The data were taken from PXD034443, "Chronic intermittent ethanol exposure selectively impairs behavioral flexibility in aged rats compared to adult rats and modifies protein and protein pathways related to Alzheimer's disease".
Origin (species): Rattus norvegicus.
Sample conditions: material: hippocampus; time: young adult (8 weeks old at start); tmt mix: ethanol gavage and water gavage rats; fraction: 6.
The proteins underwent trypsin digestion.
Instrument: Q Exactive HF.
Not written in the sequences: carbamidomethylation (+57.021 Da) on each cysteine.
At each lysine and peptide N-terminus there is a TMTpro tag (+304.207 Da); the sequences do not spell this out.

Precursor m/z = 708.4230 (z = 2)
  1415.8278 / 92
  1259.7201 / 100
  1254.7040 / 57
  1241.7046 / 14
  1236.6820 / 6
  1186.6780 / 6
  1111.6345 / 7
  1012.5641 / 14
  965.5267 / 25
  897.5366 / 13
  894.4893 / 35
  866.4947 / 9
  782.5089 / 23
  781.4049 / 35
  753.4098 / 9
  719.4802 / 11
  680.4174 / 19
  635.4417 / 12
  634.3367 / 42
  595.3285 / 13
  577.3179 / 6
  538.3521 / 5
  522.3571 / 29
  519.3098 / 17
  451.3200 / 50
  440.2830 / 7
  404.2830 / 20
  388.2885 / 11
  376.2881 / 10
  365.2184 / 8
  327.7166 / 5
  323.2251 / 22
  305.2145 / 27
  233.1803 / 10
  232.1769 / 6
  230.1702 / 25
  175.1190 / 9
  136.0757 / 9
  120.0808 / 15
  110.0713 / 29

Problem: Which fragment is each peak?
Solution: y1 +K (451.3200) | y2 +A (522.3571) | y3 +L (635.4417) | y4 +F (782.5089) | y5 +D (897.5366) | y6 +D (1012.5641) | b1 +V (404.2830) | b2 +D (519.3098) | b3 +D (634.3367) | b4 +F (781.4049) | b5 +L (894.4893) | b6 +A (965.5267) | a1 (376.2881) | a4 (753.4098) | a5 (866.4947) | F immonium (120.0808) | whole tag (305.2145)

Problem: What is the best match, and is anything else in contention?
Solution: VDDFLAK (high)